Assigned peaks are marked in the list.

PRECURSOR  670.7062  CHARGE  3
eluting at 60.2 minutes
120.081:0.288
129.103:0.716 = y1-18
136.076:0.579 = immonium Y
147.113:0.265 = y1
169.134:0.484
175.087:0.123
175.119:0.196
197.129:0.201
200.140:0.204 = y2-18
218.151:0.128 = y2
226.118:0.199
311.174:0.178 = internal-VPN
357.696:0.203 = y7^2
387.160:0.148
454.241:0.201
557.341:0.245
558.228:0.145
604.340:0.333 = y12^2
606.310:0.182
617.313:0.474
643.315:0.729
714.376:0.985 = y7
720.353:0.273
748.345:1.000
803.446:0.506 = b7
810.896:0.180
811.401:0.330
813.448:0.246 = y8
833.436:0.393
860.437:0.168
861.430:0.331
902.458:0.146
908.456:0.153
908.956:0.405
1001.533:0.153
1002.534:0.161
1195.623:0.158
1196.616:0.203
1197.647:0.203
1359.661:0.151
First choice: KVGINYQPPTVVPNGDLAK
Match probability: 0.90
Calculated monoisotopic mass: 2009.0946 Da
Mass error: +1.1 ppm
Backbone bonds with an ion: 5 of 18
Measured neutral mass: 2009.097 Da
Peptide ends: one end was not made by the enzyme

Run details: Digestion protease: trypsin. Acquisition instrument: Q Exactive HF.